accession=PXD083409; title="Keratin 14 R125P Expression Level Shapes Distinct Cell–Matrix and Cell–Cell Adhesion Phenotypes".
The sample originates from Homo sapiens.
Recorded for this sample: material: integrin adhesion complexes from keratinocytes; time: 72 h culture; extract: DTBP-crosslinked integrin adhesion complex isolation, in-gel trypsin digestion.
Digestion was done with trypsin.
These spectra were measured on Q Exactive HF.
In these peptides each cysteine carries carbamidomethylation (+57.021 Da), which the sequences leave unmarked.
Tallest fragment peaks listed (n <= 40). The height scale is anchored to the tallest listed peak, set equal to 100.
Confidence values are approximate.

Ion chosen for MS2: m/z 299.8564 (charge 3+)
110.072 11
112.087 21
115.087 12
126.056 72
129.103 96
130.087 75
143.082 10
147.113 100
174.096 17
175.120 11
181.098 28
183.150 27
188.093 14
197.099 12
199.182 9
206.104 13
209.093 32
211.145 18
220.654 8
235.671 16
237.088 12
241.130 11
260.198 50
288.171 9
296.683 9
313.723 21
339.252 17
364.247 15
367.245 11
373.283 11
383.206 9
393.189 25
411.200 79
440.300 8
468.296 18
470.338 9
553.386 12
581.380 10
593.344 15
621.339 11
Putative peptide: [Acetyl]-QTRPILK
Conf.: likely, 80%
Measured neutral mass: 896.547 Da
Fragment assignments:
  112.087 imm. R-NH3
  129.103 y(1)-H2O
  130.087 y(1)-NH3
  143.082 a(1)
  147.113 y(1)
  183.150 internal PI-CO
  206.104 b(3)-NH3++
  211.145 internal PI
  235.671 y(4)++
  260.198 y(2)
  313.723 y(5)++
  364.247 y(6)++
  367.245 internal RPI
  373.283 y(3)
  411.200 b(3)-NH3
  468.296 internal TRPI
  470.338 y(4)
  621.339 b(5)-NH3